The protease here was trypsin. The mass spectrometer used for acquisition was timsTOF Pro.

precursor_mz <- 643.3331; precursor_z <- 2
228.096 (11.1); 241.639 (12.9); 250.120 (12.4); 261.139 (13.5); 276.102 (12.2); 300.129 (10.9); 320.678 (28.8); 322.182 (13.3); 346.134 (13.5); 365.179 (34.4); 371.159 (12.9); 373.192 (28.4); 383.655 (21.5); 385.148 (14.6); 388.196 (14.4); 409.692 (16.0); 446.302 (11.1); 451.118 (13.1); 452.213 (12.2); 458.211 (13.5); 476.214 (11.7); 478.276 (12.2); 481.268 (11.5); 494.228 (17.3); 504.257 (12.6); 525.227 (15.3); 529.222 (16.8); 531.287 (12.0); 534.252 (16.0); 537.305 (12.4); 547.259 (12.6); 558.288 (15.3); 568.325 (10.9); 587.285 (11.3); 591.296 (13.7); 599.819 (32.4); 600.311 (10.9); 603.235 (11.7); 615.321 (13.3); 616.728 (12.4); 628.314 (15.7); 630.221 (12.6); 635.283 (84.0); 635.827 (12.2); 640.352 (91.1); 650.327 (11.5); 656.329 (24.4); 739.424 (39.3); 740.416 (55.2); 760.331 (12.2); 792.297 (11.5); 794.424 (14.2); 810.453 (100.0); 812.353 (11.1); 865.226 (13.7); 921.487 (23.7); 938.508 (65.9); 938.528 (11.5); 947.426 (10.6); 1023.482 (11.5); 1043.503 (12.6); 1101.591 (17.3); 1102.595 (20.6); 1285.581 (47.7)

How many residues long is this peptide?
A total of 11 residues.

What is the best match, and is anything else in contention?
SPYQAVLQHSR
Certainty: 0.99

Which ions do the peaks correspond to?
y5 (640.352) | y5++ (320.678) | y6 (739.424) | y7 (810.453) | y8 (938.508) | y9 (1101.591) | y10++ (599.819) | b4 (476.214) | b5 (547.259) | y8-NH3 (921.487) | y10-NH3++ (591.296) | b4-H2O (458.211) | b6-H2O (628.314) | b9-NH3++ (504.257) | internal VLQH (478.276) | y9 iso1 (1102.595)

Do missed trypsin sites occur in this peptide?
There are none.

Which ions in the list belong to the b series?
b4 and b5.